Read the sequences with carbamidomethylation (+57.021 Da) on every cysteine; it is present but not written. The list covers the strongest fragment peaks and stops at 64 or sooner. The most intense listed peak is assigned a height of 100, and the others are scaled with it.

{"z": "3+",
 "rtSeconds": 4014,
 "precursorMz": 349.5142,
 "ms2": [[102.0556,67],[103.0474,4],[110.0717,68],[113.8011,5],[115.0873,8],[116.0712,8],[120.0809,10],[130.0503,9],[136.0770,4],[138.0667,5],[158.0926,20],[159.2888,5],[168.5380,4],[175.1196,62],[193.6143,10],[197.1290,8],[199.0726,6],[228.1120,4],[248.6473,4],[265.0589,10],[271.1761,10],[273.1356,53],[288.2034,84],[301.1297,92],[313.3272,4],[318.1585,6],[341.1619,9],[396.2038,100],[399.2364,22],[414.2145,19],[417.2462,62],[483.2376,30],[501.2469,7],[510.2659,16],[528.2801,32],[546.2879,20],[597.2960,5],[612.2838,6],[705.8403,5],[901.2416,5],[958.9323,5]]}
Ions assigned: 175.1196 [y1 +R], 288.2034 [y2 +L], 417.2462 [y3 +E], 546.2879 [y4 +E], 301.1297 [b2 +HY], 414.2145 [b3 +L], 501.2469 [b4 +S], 158.0926 [y1-NH3], 271.1761 [y2-NH3], 399.2364 [y3-H2O], 528.2801 [y4-H2O], 396.2038 [b3-H2O], 483.2376 [b4-H2O], 612.2838 [b5-H2O], 273.1356 [a2], 102.0556 [imm. E], 110.0717 [imm. H], 136.0770 [imm. Y]
Match: HYLSEELR 0.99
Elemental formula: C46H71N13O15
Monoisotopic mass: 1045.5193 Da
Explained intensity: 83%
Backbone bonds with an ion: 6 of 7
Source protein: 7SK snRNA methylphosphate capping enzyme (MEPCE, Q7L2J0)
Position in protein: 489-496
Protein's organism: Homo sapiens
Precursor neutral mass: 1045.521 Da

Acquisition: The sample originates from Homo sapiens. Experimental condition: material: cultured cells; method: SILAC triplex (light, medium, heavy), Q Exactive HCD DDA; mixed cell types: embryonic stem cells, embryonic stem cell-derived MSC, bone marrow-derived MSC; extract: nuclear protein fraction; fraction: 3. Peptides were generated by digestion with trypsin. Fragmentation = HCD.